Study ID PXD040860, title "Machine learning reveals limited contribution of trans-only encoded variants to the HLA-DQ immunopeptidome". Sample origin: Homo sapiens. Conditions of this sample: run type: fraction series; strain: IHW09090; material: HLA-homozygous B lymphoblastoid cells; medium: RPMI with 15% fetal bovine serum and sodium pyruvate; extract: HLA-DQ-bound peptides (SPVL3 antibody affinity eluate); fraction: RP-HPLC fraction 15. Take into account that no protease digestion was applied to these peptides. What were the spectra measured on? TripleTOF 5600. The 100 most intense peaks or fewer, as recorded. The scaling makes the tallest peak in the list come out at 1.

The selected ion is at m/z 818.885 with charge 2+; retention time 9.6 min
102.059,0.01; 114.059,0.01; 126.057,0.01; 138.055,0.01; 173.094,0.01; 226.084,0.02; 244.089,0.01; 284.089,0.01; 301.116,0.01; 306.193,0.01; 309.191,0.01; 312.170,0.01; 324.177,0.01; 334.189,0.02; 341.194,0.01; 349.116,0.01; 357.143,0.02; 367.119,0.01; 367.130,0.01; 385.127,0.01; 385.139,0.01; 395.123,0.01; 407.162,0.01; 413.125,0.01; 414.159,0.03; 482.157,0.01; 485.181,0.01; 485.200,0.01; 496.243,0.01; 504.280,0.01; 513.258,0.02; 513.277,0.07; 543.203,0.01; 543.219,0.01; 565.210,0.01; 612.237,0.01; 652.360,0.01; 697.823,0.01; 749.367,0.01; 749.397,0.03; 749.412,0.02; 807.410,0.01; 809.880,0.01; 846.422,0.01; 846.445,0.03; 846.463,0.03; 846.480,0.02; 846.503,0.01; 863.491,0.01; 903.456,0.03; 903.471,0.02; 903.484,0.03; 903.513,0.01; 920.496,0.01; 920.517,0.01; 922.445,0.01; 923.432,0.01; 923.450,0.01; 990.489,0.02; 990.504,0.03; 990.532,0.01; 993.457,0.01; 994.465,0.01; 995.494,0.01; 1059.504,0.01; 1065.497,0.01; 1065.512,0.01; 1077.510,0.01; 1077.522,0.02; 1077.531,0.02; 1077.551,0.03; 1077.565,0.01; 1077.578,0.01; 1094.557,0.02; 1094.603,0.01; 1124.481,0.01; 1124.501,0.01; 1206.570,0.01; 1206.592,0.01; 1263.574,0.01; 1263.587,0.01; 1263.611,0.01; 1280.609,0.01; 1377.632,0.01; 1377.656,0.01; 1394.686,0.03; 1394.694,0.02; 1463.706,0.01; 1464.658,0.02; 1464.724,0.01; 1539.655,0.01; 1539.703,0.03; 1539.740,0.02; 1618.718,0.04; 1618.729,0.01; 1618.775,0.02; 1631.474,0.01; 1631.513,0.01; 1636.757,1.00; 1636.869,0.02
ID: (ac)-AENGESSGPPRPSRGP [0.99]
Mods: acetylation on the N-terminus; Chemical formula: C66H105N23O26; Monoisotopic mass: 1635.7601 Da; Backbone bonds with an ion: 10 of 15; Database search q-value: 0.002; Protein: Ubiquilin-2 (UBQLN2, Q9UHD9); Residues: 2-17; Protein's organism: Homo sapiens; Neutral mass: 1635.755 Da; Order not fixed by the main ion series: P9-R11, P12-R14, G15-P16
Fragment assignments:
* 114.059 = b_1
* 173.094 = y_2
* 301.116 = internal ENG
* 312.170 = y_3-NH3
* 341.194 = internal RPS
* 357.143 = b_3
* 414.159 = b_4
* 496.243 = y_5-NH3
* 504.280 = y_10^2+
* 513.277 = y_5
* 543.203 = b_5
* 612.237 = b_6-H2O
* 652.360 = y_6-NH3
* 697.823 = y_14^2+
* 749.412 = y_7-NH3
* 809.880 = parent-H2O^2+
* 846.463 = y_8-NH3
* 863.491 = y_8
* 903.484 = y_9-NH3
* 920.517 = y_9
* 990.504 = y_10-NH3
* 1077.551 = y_11-NH3
* 1094.557 = y_11
* 1124.501 = b_11
* 1206.592 = y_12-NH3
* 1263.587 = y_13-NH3
* 1280.609 = y_13
* 1377.656 = y_14-NH3
* 1394.686 = y_14
* 1464.658 = b_14
* 1636.757 = parent